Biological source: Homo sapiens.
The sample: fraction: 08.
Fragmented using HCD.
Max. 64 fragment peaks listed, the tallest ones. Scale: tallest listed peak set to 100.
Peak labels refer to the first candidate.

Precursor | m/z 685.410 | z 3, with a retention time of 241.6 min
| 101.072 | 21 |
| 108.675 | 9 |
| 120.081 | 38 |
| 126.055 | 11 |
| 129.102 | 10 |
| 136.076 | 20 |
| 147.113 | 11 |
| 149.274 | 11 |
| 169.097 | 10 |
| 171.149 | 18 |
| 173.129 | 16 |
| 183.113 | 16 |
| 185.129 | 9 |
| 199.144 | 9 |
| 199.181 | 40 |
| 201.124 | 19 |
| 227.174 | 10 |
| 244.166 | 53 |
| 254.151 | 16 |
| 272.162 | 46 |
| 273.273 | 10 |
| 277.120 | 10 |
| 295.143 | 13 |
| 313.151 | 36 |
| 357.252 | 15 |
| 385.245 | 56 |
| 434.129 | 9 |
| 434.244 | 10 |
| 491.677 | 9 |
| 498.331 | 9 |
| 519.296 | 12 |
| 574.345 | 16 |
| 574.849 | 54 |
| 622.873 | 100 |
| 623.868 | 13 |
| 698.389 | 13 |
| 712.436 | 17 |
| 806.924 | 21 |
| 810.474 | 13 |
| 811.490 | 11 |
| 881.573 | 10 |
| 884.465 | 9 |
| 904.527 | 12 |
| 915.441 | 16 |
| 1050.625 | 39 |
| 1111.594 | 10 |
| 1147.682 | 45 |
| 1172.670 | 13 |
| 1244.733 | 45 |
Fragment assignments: 147.113: y(1) | 244.166: y(2) | 357.252: y(3) | 712.436: y(7) | 1050.625: y(11) | 1147.682: y(12) | 574.345: y(12)(2+) | 1244.733: y(13) | 622.873: y(13)(2+) | 201.124: b(2) | 272.162: b(3) | 385.245: b(4) | 498.331: b(5) | 810.474: b(8) | 1172.670: b(12) | 129.102: y(1)-H2O | 183.113: b(2)-H2O | 254.151: b(3)-H2O | 173.129: a(2) | 169.097: int(PA) | 185.129: int(AL) | 199.181: int(LL-CO) | 227.174: int(LL) | 295.143: int(PSQ-H2O) | 313.151: int(PSQ) | 434.244: int(PPPAA) | 101.072: Q immonium
Suggested sequence: LSALLPSQPPPAAVNALGLPK (99%)
Theoretical neutral mass: 2053.1936 Da
Bonds covered: 12 of 20
Protein match: Palladin (PALLD, Q8WX93)
Location: 854-874
Species: Homo sapiens
Residues the ladder does not order: L1-S2, P6-Q8, P11-A12, A13-V14, N15-G18